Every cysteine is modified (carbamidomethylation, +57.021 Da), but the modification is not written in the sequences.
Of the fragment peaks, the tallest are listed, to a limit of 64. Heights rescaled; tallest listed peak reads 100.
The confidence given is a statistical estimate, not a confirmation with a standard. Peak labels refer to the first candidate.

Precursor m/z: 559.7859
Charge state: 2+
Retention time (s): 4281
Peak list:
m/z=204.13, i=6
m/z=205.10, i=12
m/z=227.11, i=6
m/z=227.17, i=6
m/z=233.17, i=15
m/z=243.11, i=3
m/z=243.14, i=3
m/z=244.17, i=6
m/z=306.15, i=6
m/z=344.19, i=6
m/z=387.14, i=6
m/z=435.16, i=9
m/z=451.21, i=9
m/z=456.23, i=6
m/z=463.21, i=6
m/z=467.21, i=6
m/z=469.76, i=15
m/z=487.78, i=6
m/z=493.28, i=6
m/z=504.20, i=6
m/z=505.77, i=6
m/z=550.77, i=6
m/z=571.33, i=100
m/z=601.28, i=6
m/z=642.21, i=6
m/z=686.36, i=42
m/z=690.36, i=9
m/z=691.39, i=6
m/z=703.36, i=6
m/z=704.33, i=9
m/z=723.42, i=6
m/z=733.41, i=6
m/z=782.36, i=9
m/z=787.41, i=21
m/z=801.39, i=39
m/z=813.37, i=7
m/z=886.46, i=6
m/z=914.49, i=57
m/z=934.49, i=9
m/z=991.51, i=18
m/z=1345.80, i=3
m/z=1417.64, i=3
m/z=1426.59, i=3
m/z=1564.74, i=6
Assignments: [(205.10, "b2"), (550.77, "prec-H2O^2"), (571.33, "y4"), (686.36, "y5"), (801.39, "y6"), (914.49, "y7")]
Top candidate: GFLDDPIWR
P(correct): 98%
Mass error: +1.4 ppm; Matched intensity: 48%; Backbone bonds with an ion: 4 of 8; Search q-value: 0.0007

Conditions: The sample under study is from Oncorhynchus mykiss. Conditions of this sample: material: posterior intestinal mucosa; treatment: mock exposure (sterile tryptic soya broth); time: 3 days post exposure; extract: FASP tryptic digest. Protein digestion was performed with trypsin. The experiment used TripleTOF 5600 as its mass spectrometer.